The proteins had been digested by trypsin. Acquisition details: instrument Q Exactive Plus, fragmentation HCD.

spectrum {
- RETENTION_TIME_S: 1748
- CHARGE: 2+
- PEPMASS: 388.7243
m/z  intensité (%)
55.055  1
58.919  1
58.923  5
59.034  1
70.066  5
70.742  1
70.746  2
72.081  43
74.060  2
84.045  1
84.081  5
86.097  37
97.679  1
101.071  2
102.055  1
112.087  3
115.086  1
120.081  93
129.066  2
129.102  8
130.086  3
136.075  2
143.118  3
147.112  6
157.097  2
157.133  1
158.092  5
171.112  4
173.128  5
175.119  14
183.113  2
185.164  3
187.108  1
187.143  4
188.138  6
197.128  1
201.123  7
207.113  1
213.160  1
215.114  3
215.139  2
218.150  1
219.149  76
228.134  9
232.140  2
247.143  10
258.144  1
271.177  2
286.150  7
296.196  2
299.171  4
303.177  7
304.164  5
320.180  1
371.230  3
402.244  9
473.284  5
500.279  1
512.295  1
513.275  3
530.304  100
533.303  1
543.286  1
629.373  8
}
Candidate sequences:
  FVGAVAGR [secure]
Share of listed intensity explained: 75%; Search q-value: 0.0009; Residues whose order the peaks leave open: none
What each peak is: 72.081 (imm V); 101.071 (int. GA-CO); 112.087 (imm R-NH3); 120.081 (imm F); 129.066 (int. GA); 129.102 (int. VG-CO); 143.118 (int. AV-CO); 157.097 (int. VG); 158.092 (y1-NH3+); 171.112 (int. AV); 175.119 (y1+); 215.114 (y2-NH3+); 219.149 (a2+); 228.134 (int. VGA); 232.140 (y2+); 247.143 (b2+); 299.171 (int. GAVA); 303.177 (y3+); 304.164 (b3+); 402.244 (y4+); 473.284 (y5+); 513.275 (y6-NH3+); 530.304 (y6+); 629.373 (y7+)